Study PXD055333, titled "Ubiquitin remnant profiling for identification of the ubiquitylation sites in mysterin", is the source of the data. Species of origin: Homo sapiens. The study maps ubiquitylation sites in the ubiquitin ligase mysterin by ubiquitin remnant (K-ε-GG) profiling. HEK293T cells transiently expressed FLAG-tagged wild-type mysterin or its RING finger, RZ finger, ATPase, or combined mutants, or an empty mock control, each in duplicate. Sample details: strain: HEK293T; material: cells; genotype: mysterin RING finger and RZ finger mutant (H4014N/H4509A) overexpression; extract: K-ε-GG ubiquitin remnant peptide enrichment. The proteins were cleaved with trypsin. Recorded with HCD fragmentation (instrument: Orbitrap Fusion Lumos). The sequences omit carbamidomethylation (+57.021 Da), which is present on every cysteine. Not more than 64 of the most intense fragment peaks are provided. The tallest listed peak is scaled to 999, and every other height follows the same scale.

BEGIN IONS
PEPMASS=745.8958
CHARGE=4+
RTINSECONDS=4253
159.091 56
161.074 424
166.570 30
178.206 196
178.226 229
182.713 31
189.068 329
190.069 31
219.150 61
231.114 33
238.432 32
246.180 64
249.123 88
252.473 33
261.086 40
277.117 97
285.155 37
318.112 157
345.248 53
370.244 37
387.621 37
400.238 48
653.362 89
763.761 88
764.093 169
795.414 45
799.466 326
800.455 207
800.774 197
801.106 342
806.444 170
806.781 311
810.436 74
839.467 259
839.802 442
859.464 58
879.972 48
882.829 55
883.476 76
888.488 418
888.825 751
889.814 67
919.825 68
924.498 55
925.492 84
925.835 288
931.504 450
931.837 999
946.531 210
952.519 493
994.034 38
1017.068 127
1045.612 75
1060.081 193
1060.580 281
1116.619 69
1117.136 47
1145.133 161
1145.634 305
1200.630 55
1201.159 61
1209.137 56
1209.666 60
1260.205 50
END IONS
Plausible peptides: {"GMEFVQGLSKPGRPHQWVFPK(gg)DVVK": 0.85, "GMEFVQGLSKPGRPHQWVFPKDVVK(gg)": 0.15}
The site of the modification is ambiguous.
Precursor mass error: -0.0 ppm
Share of listed intensity explained: 70%
Taxon: Homo sapiens
Measured neutral mass: 2979.554 Da
Peak labels for the first candidate:
* 246.18 = y2
* 345.25 = y3
* 799.47 = y6
* 400.24 = y6++
* 946.53 = y7
* 1045.61 = y8
* 952.52 = y15++
* 1060.08 = y17++
* 1116.62 = y18++
* 1145.13 = y19++
* 763.76 = y19+++
* 806.44 = y20+++
* 839.47 = y21+++
* 888.49 = y22+++
* 931.50 = y23+++
* 189.07 = b2
* 318.11 = b3
* 161.07 = a2
* 285.16 = internal VQG
* 653.36 = internal PK(gg)DVV
* 159.09 = immonium W
* 764.09 = y19+++ iso1
* 806.78 = y20+++ iso1
* 839.80 = y21+++ iso1
* 888.83 = y22+++ iso1
* 931.84 = y23+++ iso1
* 1060.58 = y17++ iso1
* 1145.63 = y19++ iso1